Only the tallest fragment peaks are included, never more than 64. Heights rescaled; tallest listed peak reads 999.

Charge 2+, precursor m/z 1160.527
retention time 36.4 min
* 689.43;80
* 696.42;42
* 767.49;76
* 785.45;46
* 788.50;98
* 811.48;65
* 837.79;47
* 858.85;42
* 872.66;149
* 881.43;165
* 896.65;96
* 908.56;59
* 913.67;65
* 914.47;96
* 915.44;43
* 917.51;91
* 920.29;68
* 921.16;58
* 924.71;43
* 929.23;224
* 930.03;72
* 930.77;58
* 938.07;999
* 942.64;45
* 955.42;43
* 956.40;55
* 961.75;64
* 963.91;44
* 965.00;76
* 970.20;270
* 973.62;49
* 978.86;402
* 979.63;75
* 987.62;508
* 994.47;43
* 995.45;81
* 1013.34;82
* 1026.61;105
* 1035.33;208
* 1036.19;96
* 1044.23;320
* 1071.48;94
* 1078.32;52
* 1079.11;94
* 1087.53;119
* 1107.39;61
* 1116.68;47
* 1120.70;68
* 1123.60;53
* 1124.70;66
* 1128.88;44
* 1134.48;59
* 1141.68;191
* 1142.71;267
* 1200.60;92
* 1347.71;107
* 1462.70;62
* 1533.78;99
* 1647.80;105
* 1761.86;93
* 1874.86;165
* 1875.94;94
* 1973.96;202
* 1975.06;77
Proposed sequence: SAIANAEHNYEM(+15.99)DANNLVISQ
Probability correct: 99%
PTMs: oxidation on M12
Molecular formula: C96H150N28O37S
Organism: Bacillus subtilis
Observed mass: 2319.039 Da
Peptide ends: one end was not made by the enzyme
Order not shown by the fragments: S1-N9
Matched peaks: b14(2+) (767.49), b16(2+) (881.43), b9 (908.56), b17(2+) (938.07), y9 (973.62), b18(2+) (987.62), b19(2+) (1044.23), b10 (1071.48), b20(2+) (1087.53), y10 (1120.70), b11 (1200.60), b12 (1347.71), b13 (1462.70), b14 (1533.78), b15 (1647.80), b16 (1761.86), b17 (1874.86), b17+i (1875.94), b18 (1973.96), b18+i (1975.06)

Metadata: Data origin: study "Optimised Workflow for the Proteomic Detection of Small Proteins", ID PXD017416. Sample from Bacillus subtilis subsp. subtilis str. 168. Recorded for this sample: strain: 168 trp+; material: cells (intracellular proteins); extract: Lys-C digest; method: LTQ Orbitrap Elite, CID. Fragmentation used: CID. The fragment scans are low resolution (about ±0.5 m/z).